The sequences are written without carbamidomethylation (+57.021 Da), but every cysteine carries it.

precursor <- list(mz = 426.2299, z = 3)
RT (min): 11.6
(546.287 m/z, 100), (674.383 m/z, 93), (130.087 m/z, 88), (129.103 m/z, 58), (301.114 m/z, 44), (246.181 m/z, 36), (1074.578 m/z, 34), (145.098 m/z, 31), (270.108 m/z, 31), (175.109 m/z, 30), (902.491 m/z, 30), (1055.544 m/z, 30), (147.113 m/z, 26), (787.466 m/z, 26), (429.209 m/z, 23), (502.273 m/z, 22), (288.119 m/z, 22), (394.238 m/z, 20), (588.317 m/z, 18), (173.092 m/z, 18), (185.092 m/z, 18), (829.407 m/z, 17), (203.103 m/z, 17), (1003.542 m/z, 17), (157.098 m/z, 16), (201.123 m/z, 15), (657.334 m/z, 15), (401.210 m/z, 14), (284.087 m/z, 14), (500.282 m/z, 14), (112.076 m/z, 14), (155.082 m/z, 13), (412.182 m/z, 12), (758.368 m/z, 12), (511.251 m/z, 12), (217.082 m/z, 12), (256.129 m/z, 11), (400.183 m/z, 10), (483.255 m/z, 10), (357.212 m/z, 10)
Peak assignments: {"y1-H2O": 129.10, "y1-NH3": 130.09, "internal TA-CO": 145.10, "y1": 147.11, "internal TA-H2O": 155.08, "internal TA": 173.09, "a2": 175.11, "b2-H2O": 185.09, "b2": 203.10, "internal TD": 217.08, "y2": 246.18, "b3-H2O": 256.13, "internal ATD-H2O": 270.11, "internal ATD": 288.12, "internal GNE": 301.11, "y3-H2O": 357.21, "y7++": 394.24, "internal GNEV": 400.18, "internal KGNE": 429.21, "y9++": 502.27, "y5": 546.29, "y11++": 588.32, "y6": 674.38, "y7": 787.47, "y8": 902.49, "y9": 1003.54, "y10": 1074.58}
Putative peptide: TTATDIKGNEVK
Confidence: 99%
Modified residues: none | Calculated monoisotopic mass: 1275.6670 Da | Precursor mass error: +0.6 ppm | Explained intensity: 81% | Backbone bonds with an ion: 9 of 11 | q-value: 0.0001 | Protein: Beta-nerve growth factor (NGF, A0A384V8Y9) | Residues: 147-158 | Neutral mass: 1275.668 Da | Residues the ladder does not order: G8-E10

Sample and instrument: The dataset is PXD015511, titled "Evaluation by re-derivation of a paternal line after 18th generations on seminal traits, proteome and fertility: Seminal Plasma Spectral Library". The sample was obtained from Oryctolagus cuniculus. Sample details: strain: paternal line R; material: seminal plasma; extract: 1D SDS-PAGE gel slices, in-gel trypsin digest. Proteins were subjected to digestion with trypsin. Tandem mass spectra were obtained on TripleTOF 5600.